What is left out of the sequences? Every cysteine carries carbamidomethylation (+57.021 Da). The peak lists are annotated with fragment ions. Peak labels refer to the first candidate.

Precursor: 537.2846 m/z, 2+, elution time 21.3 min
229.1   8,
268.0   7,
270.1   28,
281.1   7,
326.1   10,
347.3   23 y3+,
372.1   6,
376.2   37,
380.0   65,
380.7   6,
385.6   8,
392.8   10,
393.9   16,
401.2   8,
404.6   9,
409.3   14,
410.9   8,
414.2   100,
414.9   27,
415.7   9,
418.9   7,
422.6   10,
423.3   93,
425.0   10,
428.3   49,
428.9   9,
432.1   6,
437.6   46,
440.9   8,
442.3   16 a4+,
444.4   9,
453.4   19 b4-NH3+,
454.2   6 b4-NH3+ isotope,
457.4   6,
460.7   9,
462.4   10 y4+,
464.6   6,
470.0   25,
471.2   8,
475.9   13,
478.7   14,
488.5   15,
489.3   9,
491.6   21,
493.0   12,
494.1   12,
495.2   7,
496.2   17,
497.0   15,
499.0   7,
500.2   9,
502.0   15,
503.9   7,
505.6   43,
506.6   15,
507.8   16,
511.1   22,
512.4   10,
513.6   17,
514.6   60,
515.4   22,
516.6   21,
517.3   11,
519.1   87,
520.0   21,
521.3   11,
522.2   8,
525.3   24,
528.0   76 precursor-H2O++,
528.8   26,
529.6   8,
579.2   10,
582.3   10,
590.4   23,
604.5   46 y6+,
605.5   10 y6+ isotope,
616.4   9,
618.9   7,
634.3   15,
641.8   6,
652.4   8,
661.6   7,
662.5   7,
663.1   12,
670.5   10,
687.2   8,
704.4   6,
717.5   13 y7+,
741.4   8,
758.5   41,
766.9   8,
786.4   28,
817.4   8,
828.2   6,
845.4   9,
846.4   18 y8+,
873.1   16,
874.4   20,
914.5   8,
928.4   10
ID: LNELAADATR (very likely)
Mods: none; Monoisotopic mass: 1072.5513 Da; Explained intensity: 13%; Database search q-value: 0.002; Protein match: Methyltransferase (Tb07.15M23.210, Q57Y67); Species: Trypanosoma brucei; Order not fixed by the main ion series: L1-N2, A8-R10

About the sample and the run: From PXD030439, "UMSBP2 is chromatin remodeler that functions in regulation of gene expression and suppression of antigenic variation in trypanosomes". This one is from Trypanosoma brucei. Conditions of this sample: material: cell lysate; treatment: affinity pull-down with TbUMSBP2 bait; extract: high-salt eluate, SDS-PAGE gel band, tryptic digest. Enzyme used for proteolysis: trypsin. Mass spectrometer LTQ Orbitrap, fragmentation CID. MS2 resolution: low (0.5 m/z tolerance).